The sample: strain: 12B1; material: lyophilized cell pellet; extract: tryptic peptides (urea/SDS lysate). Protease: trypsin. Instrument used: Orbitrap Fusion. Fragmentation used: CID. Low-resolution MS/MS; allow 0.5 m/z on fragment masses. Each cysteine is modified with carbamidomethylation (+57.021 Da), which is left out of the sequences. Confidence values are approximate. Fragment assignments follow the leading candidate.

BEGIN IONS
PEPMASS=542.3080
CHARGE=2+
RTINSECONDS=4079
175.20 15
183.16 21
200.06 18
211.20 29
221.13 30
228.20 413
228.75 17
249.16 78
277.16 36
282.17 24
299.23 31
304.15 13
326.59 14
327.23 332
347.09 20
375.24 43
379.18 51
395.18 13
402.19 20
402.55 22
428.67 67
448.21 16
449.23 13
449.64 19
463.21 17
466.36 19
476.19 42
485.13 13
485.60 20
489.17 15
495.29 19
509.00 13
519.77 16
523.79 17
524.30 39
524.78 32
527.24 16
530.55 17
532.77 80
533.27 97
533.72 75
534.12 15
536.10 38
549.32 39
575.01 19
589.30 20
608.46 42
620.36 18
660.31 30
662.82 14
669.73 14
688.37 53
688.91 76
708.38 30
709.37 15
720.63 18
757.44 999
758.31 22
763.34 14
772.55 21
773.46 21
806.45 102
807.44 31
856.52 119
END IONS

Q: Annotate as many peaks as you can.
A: 375.24: y3, 476.19: y4, 660.31: y6, 757.44: y7, 856.52: y8, 228.20: b2, 327.23: b3, 608.46: b6, 211.20: b2-NH3, 299.23: a3, 533.27: precursor-H2O^2, 758.31: y7 iso1

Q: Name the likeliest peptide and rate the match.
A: LNVPALTAER
Conf.: 99%
Other possibilities: none close

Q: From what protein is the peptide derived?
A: Ribosome recycling factor domain-containing protein (AB1Y20_008078, A0AB34IVU5), residues 151 to 160.

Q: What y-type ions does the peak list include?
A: y3, y4, y6, y7 and y8.